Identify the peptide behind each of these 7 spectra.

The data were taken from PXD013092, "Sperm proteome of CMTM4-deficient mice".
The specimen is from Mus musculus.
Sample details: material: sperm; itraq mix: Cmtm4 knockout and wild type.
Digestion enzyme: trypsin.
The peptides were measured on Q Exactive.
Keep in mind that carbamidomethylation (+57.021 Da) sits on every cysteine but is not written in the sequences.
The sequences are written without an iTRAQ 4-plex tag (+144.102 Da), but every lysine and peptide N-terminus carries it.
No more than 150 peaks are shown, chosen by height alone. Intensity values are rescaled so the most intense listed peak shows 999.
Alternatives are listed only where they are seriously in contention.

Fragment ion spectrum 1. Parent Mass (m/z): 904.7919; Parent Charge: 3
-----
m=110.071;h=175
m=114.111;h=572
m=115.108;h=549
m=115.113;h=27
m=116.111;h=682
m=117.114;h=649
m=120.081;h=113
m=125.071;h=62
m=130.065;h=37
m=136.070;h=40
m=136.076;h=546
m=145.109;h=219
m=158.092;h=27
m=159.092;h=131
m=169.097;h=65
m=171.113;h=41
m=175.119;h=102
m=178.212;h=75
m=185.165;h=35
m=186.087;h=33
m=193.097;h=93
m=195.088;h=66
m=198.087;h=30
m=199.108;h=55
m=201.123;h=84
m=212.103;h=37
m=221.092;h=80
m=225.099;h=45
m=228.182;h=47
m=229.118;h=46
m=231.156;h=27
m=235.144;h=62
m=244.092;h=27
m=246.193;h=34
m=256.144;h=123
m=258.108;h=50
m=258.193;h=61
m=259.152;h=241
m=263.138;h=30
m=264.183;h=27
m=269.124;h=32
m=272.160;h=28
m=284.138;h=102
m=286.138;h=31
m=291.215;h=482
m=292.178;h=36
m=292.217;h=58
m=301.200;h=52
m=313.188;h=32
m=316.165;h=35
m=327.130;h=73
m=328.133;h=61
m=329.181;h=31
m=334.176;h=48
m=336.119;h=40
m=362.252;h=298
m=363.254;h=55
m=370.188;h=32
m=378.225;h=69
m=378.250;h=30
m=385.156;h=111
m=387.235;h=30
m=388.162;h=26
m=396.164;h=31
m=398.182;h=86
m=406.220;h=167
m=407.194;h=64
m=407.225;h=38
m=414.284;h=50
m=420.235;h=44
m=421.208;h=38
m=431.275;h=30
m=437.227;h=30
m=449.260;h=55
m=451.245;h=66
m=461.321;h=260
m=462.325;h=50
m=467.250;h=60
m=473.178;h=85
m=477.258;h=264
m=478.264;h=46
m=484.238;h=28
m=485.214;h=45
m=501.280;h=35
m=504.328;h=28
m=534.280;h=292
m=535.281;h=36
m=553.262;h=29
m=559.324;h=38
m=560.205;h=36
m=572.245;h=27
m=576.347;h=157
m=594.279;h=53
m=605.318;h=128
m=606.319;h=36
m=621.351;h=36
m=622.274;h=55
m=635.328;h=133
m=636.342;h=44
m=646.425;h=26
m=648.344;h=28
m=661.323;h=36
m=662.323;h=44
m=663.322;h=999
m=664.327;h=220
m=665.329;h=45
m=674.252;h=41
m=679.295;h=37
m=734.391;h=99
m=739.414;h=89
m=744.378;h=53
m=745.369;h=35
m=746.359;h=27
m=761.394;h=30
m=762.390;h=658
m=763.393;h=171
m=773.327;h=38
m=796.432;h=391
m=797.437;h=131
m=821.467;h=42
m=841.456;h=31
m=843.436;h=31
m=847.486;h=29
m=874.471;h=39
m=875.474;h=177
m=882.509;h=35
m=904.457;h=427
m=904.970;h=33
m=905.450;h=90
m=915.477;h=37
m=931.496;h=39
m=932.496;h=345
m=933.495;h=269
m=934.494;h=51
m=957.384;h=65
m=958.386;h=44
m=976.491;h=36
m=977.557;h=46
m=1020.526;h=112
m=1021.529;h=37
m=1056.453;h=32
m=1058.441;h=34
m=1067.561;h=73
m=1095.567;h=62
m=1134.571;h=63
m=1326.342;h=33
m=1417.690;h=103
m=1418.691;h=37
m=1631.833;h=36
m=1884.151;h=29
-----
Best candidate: NFAGEVLGYVTPWNSHGYDVAK
Conf.: 0.99
Peak annotations: 291.215 y1 +K, 362.252 y2 +A, 461.321 y3 +V, 576.347 y4 +D, 739.414 y5 +Y, 796.432 y6 +G, 467.250 y7^2 +H, 1020.526 y8 +S, 1134.571 y9 +N, 1417.690 y11 +PW, 259.152 b1 +N, 406.220 b2 +F, 477.258 b3 +A, 534.280 b4 +G, 663.322 b5 +E, 762.390 b6 +V, 875.474 b7 +L, 932.496 b8 +G, 1095.567 b9 +Y, 559.324 y4-NH3, 744.378 b6-H2O, 745.369 b6-NH3, 915.477 b8-NH3, 231.156 a1, 378.225 a2, 449.260 a3, 635.328 a5, 734.391 a6, 1067.561 a9, 171.113 int. LG, 193.097 int. GY-CO, 195.088 int. HG, 199.108 int. TP, 201.123 int. VT, 221.092 int. GY, 225.099 int. SH, 229.118 int. EV, 235.144 int. YV-CO, 256.144 int. PW-CO, 258.108 int. AGE, 263.138 int. YV, 284.138 int. PW, 286.138 int. GEV, 334.176 int. LGY, 336.119 int. GYD, 388.162 int. WNS, 396.164 int. NSHG, 398.182 int. PWN, 421.208 int. GYVT, 473.178 int. HGYD, 485.214 int. PWNS, 622.274 int. PWNSH, 679.295 int. PWNSHG, 110.071 Imm-H, 120.081 Imm-F, 136.076 Imm-Y, 159.092 Imm-W, 145.109 cleaved tag, 114.111 tag reporter, 115.108 tag reporter, 115.113 tag reporter, 116.111 tag reporter, 117.114 tag reporter, 292.217 y1+i, 363.254 y2+i, 407.225 b2+i, 462.325 y3+i, 478.264 b3+i, 535.281 b4+i, 664.327 b5+i, 665.329 b5+2i, 763.393 b6+i, 797.437 y6+i, 933.495 b8+i, 934.494 b8+2i, 1021.529 y8+i, 1418.691 y11+i

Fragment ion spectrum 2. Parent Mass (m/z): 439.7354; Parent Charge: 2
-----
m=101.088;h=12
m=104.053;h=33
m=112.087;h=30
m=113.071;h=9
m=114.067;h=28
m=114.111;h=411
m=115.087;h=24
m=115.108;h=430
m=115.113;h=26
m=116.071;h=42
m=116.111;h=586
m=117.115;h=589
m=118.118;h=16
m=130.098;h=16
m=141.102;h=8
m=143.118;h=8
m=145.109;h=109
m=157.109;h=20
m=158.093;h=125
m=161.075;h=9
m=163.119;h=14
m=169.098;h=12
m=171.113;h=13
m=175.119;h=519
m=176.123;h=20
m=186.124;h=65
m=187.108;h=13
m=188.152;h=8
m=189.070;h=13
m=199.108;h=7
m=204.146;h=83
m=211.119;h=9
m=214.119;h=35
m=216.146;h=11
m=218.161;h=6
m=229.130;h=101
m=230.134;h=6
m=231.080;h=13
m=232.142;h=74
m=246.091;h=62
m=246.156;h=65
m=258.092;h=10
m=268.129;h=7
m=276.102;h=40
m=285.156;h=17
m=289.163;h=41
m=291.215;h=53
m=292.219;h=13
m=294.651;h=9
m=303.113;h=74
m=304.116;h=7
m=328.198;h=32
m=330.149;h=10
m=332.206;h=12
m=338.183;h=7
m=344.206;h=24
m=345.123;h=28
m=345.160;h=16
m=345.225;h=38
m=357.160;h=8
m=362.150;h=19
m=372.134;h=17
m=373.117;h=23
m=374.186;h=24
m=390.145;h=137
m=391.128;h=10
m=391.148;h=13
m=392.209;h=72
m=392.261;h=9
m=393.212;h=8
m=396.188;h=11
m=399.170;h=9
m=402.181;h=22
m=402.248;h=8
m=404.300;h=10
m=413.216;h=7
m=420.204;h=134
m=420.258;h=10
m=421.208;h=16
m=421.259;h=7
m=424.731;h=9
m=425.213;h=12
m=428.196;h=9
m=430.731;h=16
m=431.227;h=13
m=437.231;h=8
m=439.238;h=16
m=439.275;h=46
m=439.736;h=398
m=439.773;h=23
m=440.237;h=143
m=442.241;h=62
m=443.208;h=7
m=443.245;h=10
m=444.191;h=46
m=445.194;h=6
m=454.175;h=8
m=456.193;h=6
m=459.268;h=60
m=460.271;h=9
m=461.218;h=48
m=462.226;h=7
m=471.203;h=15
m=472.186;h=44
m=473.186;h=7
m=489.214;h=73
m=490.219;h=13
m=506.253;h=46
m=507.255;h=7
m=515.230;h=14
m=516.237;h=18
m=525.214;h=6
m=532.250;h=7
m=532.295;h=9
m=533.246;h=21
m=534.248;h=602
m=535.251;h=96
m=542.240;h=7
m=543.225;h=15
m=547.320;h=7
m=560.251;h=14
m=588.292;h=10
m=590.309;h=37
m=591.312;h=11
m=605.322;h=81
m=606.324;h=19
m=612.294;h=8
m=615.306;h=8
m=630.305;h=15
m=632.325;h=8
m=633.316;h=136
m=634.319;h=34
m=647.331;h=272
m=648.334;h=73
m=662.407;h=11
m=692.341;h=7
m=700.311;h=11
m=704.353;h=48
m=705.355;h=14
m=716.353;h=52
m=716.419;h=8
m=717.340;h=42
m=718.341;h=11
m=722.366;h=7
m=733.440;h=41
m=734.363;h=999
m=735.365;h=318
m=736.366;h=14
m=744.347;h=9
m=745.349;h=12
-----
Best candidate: SGMNVAR
Conf.: 0.99
Peak annotations: 175.119 y1 +R, 246.156 y2 +A, 345.225 y3 +V, 459.268 y4 +N, 590.309 y5 +M, 647.331 y6 +G, 232.142 b1 +S, 289.163 b2 +G, 420.204 b3 +M, 534.248 b4 +N, 633.316 b5 +V, 704.353 b6 +A, 157.109 y1-H2O, 158.093 y1-NH3, 229.130 y2-NH3, 328.198 y3-NH3, 442.241 y4-NH3, 630.305 y6-NH3, 516.237 b4-H2O, 615.306 b5-H2O, 204.146 a1, 392.209 a3, 506.253 a4, 605.322 a5, 430.731 precursor-H2O^2, 431.227 precursor-NH3^2, 439.736 precursor^2, 143.118 int. VA-CO, 161.075 int. GM-CO, 171.113 int. VA, 186.124 int. NV-CO, 189.070 int. GM, 214.119 int. NV, 246.091 int. MN, 285.156 int. NVA, 303.113 int. GMN, 345.160 int. MNV, 402.181 int. GMNV, 104.053 Imm-M, 112.087 Imm-R-NH3, 145.109 cleaved tag, 114.111 tag reporter, 115.108 tag reporter, 115.113 tag reporter, 116.111 tag reporter, 117.115 tag reporter, 118.118 tag reporter+i, 176.123 y1+i, 230.134 y2-NH3+i, 304.116 int. GMN+i, 393.212 a3+i, 421.208 b3+i, 440.237 precursor^2+i, 443.245 y4-NH3+i, 460.271 y4+i, 507.255 a4+i, 535.251 b4+i, 591.312 y5+i, 606.324 a5+i, 634.319 b5+i, 648.334 y6+i, 705.355 b6+i

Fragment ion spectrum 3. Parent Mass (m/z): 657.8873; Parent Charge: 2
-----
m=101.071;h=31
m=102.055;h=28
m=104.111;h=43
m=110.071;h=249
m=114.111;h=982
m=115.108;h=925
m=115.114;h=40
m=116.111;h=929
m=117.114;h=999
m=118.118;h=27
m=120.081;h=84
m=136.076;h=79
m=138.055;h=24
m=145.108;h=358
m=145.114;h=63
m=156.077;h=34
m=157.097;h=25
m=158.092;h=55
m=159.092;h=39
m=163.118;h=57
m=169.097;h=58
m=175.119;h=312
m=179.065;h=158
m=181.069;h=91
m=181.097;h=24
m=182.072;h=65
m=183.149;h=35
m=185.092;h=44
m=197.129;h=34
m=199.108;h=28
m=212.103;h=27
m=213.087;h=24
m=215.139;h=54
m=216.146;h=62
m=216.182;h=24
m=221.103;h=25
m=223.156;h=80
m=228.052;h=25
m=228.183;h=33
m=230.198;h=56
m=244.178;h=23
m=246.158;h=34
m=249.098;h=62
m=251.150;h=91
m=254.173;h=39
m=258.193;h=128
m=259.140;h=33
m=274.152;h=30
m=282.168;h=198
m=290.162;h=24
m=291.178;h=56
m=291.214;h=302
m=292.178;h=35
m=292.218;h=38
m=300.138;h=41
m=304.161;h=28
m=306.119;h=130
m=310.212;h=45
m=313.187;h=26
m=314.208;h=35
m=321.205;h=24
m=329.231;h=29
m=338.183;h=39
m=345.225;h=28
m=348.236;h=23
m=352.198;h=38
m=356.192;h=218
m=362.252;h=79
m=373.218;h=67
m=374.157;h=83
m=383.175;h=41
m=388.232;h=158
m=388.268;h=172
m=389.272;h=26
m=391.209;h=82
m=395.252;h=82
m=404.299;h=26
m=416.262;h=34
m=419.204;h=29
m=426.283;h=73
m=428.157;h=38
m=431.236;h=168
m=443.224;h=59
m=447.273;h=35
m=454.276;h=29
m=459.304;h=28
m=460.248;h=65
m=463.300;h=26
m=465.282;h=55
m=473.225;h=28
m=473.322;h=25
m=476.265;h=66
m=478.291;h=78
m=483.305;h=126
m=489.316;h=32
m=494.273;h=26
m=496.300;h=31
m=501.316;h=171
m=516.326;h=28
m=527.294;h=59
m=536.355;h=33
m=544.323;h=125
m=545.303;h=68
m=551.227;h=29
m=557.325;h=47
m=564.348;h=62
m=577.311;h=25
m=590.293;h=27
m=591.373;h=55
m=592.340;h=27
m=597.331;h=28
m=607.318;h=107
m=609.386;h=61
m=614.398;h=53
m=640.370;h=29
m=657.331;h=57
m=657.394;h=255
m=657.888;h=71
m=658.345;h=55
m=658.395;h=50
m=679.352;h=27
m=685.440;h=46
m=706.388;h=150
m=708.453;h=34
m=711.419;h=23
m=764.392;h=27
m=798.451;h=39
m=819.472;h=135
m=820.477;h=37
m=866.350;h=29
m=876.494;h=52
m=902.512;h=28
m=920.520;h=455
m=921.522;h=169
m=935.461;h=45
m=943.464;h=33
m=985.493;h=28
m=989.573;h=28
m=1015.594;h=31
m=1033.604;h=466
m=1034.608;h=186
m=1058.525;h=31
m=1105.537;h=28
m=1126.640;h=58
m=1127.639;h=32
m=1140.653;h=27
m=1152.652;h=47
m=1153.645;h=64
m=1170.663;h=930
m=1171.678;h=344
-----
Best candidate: HITLVFSPTR
Conf.: 0.99
Peak annotations: 175.119 y1 +R, 373.218 y3 +PT, 460.248 y4 +S, 607.318 y5 +F, 304.161 y5^2, 706.388 y6 +V, 819.472 y7 +L, 920.520 y8 +T, 1033.604 y9 +I, 282.168 b1 +H, 395.252 b2 +I, 496.300 b3 +T, 609.386 b4 +L, 708.453 b5 +V, 1140.653 b9, 158.092 y1-NH3, 259.140 y2-NH3, 356.192 y3-NH3, 443.224 y4-NH3, 590.293 y5-NH3, 902.512 y8-H2O, 1015.594 y9-H2O, 478.291 b3-H2O, 591.373 b4-H2O, 254.173 a1, 657.888 precursor^2, 314.208 int. TLV, 110.071 Imm-H, 120.081 Imm-F, 145.108 cleaved tag, 114.111 tag reporter, 115.108 tag reporter, 115.114 tag reporter, 116.111 tag reporter, 117.114 tag reporter, 118.118 tag reporter+i, 658.395 precursor^2+i, 820.477 y7+i, 921.522 y8+i, 1034.608 y9+i

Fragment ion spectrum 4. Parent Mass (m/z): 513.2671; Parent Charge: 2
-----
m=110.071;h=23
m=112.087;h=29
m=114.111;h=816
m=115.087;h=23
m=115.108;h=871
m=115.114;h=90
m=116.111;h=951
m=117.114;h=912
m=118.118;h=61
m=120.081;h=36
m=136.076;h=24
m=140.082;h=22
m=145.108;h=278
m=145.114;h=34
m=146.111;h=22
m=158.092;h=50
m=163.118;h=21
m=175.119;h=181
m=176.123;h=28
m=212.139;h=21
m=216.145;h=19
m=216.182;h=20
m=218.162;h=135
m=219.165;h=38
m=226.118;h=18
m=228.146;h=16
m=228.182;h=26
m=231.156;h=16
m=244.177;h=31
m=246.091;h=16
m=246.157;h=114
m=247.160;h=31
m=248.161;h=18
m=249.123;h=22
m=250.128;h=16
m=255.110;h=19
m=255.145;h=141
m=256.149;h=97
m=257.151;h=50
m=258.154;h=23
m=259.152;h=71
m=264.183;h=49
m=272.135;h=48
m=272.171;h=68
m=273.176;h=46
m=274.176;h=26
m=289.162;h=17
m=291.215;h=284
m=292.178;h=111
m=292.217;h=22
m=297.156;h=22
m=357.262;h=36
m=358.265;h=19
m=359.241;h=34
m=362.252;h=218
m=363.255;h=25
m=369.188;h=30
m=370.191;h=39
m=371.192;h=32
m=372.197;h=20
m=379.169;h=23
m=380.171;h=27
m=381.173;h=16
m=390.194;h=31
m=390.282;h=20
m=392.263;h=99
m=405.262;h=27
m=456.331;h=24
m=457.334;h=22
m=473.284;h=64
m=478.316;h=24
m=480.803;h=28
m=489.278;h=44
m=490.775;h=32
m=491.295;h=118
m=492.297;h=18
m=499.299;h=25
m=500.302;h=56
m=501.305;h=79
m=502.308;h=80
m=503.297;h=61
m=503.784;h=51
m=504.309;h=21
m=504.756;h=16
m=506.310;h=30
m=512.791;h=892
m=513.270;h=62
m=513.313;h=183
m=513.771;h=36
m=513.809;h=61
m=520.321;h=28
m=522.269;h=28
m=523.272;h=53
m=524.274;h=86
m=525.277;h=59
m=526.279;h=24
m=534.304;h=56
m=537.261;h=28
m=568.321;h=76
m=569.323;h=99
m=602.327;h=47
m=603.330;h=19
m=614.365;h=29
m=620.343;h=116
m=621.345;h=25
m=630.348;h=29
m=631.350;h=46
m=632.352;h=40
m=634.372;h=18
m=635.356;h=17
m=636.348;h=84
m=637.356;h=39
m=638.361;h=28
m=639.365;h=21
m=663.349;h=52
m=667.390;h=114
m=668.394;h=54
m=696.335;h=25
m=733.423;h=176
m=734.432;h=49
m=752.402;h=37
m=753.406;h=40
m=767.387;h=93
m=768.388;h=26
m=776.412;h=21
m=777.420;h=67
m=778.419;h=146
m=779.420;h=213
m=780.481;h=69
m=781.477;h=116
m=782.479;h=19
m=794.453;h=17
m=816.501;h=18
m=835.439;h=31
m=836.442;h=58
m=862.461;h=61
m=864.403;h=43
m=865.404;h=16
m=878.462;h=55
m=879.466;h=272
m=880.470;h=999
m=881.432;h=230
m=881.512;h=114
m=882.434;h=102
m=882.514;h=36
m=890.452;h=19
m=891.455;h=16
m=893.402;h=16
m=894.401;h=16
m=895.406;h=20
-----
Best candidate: NMFTVNR
Conf.: 0.90
Peak annotations: 175.119 y1 +R, 289.162 y2 +N, 489.278 y4 +TV, 636.348 y5 +F, 767.387 y6 +M, 259.152 b1 +N, 390.194 b2 +M, 537.261 b3 +F, 158.092 y1-NH3, 272.135 y2-NH3, 231.156 a1, 504.756 precursor-NH3^2, 513.270 precursor^2, 112.087 Imm-R-NH3, 120.081 Imm-F, 145.108 cleaved tag, 114.111 tag reporter, 115.108 tag reporter, 115.114 tag reporter, 116.111 tag reporter, 117.114 tag reporter, 118.118 tag reporter+i, 146.111 cleaved tag+i, 176.123 y1+i, 513.771 precursor^2+i, 637.356 y5+i, 638.361 y5+2i, 639.365 y5+3i, 768.388 y6+i

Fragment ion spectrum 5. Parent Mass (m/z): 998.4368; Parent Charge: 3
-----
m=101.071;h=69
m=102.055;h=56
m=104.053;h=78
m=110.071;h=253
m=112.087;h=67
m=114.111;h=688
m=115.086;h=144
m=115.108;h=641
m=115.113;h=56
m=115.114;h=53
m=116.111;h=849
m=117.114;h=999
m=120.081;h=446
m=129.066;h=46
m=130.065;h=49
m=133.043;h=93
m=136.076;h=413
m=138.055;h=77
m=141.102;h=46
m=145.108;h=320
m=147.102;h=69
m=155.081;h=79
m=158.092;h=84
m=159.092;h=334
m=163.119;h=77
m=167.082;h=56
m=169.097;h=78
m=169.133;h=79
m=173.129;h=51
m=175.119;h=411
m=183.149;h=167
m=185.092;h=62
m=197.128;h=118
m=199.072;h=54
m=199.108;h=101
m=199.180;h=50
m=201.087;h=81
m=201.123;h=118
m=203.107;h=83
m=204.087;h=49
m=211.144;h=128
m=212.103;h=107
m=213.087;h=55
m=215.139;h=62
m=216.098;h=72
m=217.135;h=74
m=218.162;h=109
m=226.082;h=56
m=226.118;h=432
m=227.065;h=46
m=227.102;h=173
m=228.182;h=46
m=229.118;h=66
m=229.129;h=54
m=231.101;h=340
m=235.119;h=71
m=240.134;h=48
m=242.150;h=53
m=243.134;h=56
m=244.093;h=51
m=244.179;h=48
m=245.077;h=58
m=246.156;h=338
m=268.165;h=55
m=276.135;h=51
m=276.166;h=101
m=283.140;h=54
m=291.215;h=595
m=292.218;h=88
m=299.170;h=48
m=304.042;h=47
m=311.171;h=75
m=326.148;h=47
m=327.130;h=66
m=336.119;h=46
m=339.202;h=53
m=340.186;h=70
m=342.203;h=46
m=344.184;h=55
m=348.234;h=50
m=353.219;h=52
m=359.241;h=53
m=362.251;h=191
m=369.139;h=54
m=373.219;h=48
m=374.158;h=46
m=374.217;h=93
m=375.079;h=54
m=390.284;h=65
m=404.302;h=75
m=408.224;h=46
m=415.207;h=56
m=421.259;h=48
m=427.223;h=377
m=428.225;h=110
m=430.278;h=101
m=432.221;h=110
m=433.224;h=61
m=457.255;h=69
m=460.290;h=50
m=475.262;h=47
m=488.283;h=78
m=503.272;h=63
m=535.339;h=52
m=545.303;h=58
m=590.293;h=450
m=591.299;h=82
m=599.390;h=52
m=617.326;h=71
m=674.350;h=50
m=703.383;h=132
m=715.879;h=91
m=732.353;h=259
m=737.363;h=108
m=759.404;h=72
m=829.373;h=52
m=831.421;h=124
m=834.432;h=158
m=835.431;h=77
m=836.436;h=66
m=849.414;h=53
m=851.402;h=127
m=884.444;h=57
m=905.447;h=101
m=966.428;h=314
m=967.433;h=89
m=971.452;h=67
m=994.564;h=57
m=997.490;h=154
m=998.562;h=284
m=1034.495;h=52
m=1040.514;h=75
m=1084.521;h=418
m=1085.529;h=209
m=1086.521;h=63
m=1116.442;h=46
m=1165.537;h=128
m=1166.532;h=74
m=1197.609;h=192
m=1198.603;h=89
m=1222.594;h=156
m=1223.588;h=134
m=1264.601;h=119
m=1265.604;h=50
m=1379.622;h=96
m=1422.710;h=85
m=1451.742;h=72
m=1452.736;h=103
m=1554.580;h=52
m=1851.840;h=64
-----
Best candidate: TQTDFNDMEDDDPQISYMISAWAR
Conf.: 0.99
Peak annotations: 175.119 y1 +R, 503.272 y4 +AWA, 703.383 y6 +IS, 834.432 y7 +M, 1084.521 y9 +SY, 1197.609 y10 +I, 1422.710 y12 +PQ, 246.156 b1 +T, 374.217 b2 +Q, 475.262 b3 +T, 590.293 b4 +D, 737.363 b5 +F, 851.402 b6 +N, 966.428 b7 +D, 158.092 y1-NH3, 229.129 y2-NH3, 415.207 y3-NH3, 457.255 b3-H2O, 1554.580 b12-NH3, 218.162 a1, 339.202 int. PQI, 101.071 Imm-Q, 102.055 Imm-E, 104.053 Imm-M, 112.087 Imm-R-NH3, 120.081 Imm-F, 136.076 Imm-Y, 159.092 Imm-W, 145.108 cleaved tag, 114.111 tag reporter, 115.108 tag reporter, 115.113 tag reporter, 115.114 tag reporter, 116.111 tag reporter, 117.114 tag reporter, 591.299 b4+i, 835.431 y7+i, 836.436 y7+2i, 967.433 b7+i, 1085.529 y9+i, 1198.603 y10+i

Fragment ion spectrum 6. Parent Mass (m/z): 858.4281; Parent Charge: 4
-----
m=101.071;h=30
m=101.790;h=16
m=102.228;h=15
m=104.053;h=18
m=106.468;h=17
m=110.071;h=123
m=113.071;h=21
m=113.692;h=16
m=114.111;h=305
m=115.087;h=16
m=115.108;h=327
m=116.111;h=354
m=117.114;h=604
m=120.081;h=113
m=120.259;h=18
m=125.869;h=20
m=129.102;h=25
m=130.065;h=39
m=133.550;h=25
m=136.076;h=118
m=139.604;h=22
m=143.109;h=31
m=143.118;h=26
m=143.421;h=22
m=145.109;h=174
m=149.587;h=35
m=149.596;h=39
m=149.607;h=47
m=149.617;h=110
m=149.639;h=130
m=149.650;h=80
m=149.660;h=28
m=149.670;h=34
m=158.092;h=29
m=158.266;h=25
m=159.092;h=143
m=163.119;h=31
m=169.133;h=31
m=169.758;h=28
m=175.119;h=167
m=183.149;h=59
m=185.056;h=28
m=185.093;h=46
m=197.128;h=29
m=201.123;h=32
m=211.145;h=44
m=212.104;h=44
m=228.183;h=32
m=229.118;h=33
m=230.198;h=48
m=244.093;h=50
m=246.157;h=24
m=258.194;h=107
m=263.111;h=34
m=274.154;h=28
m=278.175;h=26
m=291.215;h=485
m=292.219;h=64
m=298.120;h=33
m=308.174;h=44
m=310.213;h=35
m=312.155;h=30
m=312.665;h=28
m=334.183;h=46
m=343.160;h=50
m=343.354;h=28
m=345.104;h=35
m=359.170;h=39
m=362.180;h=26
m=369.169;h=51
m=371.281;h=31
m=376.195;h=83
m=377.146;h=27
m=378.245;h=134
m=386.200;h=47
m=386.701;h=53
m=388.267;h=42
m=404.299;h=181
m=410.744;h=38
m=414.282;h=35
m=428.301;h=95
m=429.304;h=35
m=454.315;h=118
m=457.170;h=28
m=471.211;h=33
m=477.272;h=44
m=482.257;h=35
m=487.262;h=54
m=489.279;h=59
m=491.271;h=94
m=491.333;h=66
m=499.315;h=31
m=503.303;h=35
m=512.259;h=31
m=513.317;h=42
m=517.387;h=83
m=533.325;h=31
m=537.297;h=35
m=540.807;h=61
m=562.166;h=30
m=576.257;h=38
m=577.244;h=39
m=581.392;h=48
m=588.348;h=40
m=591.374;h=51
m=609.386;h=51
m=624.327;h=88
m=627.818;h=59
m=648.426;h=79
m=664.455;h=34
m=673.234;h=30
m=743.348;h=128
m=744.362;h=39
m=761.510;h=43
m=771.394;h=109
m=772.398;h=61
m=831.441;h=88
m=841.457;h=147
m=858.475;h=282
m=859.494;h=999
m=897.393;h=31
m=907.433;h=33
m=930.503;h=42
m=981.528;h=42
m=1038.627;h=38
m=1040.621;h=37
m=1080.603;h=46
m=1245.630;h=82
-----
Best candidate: LNDHFPLVVWQTGSGTQTNM(+15.99)NVNEVISNR
Conf.: 0.90
Peak annotations: 175.119 y1 +R, 376.195 y3 +SN, 489.279 y4 +I, 588.348 y5 +V, 831.441 y7 +NE, 930.503 y8 +V, 258.194 b1 +L, 487.262 b3 +ND, 624.327 b4 +H, 312.665 b4^2, 771.394 b5 +F, 386.200 b5^2, 981.528 b7 +PL, 491.271 b7^2, 1080.603 b8 +V, 540.807 b8^2, 158.092 y1-NH3, 359.170 y3-NH3, 482.257 b7-H2O^2, 230.198 a1, 310.213 int. PLV, 343.160 int. VNE, 101.071 Imm-Q, 104.053 Imm-M, 110.071 Imm-H, 120.081 Imm-F, 159.092 Imm-W, 145.109 cleaved tag, 114.111 tag reporter, 115.108 tag reporter, 116.111 tag reporter, 117.114 tag reporter, 772.398 b5+i

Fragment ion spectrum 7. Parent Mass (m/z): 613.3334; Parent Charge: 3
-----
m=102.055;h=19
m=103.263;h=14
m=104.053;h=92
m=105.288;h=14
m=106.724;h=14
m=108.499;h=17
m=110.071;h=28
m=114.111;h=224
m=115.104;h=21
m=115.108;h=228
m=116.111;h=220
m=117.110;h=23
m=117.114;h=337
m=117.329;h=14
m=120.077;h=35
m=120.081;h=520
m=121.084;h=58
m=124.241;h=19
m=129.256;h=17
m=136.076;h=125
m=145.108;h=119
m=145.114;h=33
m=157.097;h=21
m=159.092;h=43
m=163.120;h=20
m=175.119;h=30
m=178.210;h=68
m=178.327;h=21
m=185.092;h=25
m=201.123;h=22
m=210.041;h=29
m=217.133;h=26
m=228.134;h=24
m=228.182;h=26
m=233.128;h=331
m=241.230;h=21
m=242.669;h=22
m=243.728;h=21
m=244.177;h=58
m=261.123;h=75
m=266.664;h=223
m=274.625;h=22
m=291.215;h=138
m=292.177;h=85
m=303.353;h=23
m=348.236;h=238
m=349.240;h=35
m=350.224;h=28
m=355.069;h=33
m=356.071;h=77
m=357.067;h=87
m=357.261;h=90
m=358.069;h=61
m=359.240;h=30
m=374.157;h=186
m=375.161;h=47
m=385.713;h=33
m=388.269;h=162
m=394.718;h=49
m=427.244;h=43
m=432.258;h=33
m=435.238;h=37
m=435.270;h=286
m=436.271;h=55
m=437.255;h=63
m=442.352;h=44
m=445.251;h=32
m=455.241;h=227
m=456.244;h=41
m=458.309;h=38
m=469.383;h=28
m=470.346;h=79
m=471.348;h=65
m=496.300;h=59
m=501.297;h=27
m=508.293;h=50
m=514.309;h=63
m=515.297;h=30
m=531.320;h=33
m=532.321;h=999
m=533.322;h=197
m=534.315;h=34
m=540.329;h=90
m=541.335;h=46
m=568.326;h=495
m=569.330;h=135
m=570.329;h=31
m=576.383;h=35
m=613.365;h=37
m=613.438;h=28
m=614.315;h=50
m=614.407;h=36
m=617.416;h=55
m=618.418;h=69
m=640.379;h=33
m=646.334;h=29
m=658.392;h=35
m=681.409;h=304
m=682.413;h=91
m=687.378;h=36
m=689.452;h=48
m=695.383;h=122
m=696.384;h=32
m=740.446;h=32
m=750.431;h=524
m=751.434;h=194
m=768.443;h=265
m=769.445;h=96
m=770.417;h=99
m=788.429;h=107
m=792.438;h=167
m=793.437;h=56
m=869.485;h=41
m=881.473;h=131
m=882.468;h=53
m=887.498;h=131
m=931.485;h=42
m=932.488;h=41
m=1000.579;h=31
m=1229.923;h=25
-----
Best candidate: FYLLSMFPYPSGK
Conf.: 0.99
Peak annotations: 291.215 y1 +K, 348.236 y2 +G, 435.270 y3 +S, 532.321 y4 +P, 266.664 y4^2, 695.383 y5 +Y, 792.438 y6 +P, 292.177 b1 +F, 455.241 b2 +Y, 568.326 b3 +L, 681.409 b4 +L, 768.443 b5 +S, 514.309 y4-H2O, 515.297 y4-NH3, 750.431 b5-H2O, 881.473 b6-H2O, 427.244 a2, 540.329 a3, 740.446 a5, 157.097 int. PS-CO, 185.092 int. PS, 201.123 int. LS, 233.128 int. PY-CO, 261.123 int. PY, 445.251 int. LLSM, 104.053 Imm-M, 120.081 Imm-F, 136.076 Imm-Y, 145.108 cleaved tag, 114.111 tag reporter, 115.104 tag reporter, 115.108 tag reporter, 116.111 tag reporter, 117.110 tag reporter, 117.114 tag reporter, 121.084 Imm-F+i, 349.240 y2+i, 436.271 y3+i, 456.244 b2+i, 533.322 y4+i, 541.335 a3+i, 569.330 b3+i, 570.329 b3+2i, 682.413 b4+i, 696.384 y5+i, 751.434 b5-H2O+i, 769.445 b5+i, 793.437 y6+i